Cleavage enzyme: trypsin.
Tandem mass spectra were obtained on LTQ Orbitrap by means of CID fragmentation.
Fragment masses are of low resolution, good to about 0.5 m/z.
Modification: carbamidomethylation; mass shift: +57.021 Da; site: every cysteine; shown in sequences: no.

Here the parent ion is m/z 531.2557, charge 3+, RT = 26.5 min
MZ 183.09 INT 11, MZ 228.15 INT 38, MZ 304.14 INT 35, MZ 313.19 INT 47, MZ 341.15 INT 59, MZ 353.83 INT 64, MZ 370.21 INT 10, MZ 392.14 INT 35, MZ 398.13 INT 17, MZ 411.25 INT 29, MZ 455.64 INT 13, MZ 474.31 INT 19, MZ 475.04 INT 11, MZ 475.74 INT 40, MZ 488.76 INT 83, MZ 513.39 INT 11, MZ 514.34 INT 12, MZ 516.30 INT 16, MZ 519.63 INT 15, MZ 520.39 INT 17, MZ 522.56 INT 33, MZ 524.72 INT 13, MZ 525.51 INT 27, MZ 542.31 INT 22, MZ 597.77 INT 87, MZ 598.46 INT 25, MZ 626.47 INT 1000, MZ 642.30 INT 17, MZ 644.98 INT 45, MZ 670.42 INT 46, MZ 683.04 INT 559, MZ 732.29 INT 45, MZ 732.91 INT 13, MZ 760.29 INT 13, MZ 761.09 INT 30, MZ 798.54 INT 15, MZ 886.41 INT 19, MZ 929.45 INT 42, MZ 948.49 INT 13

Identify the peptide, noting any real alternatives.
AGVLGMLEDMRDER
Estimated confidence: firm
Other candidates: none

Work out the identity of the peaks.
- 304.14: y2
- 353.83: y5++
- 411.25: y6++
- 475.74: y7++
- 597.77: y9++
- 626.47: y10++
- 683.04: y11++
- 732.29: y12++
- 488.76: y12+++
- 761.09: y13++
- 228.15: b3
- 341.15: b4
- 642.30: b7
- 886.41: b9
- 644.98: b12++

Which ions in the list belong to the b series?
b3, b4, b7, b9 and b12.

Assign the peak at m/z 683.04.
Assignment for m/z 683.04: y11++, i.e. the last 11 residues (LGMLEDMRDER), charge 2+.

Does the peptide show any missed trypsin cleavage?
missed=1; after R11.